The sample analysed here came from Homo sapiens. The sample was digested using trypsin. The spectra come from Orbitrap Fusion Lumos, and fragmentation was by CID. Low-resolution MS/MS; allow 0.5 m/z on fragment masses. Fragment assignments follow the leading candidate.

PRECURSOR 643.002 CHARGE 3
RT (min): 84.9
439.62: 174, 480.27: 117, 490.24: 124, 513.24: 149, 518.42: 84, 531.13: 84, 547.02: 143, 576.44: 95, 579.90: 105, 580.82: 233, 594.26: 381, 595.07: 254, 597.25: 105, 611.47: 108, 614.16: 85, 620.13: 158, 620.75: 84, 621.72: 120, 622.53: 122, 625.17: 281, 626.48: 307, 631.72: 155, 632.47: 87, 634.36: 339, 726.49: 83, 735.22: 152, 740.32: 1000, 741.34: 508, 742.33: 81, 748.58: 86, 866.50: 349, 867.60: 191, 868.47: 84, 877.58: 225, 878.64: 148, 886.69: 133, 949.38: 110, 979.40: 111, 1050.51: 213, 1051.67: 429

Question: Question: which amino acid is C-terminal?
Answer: Arginine, symbol R.

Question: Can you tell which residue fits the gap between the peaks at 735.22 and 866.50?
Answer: The observed gap, 131.28, agrees with the residue mass of methionine (M), 131.04.

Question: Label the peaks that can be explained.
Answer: 439.62 is y7++ | 480.27 is y4 | 490.24 is b7++ | 513.24 is b3-H2O | 531.13 is b3 or y9++ | 594.26 is b9++ | 597.25 is y10++ | 735.22 is b5 | 740.32 is y6 | 741.34 is y6 isotope | 748.58 is y13++ | 866.50 is b6 | 867.60 is b6 isotope | 979.40 is b7 | 1050.51 is b8

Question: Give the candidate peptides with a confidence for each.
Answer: [TMT6plex]-MAVGFMLAHPYGFTR
Reliability: 0.99

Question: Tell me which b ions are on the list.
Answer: b5, b6, b7, b8 and b9.

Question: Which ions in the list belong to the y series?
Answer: y4, y6, y7, y10 and y13.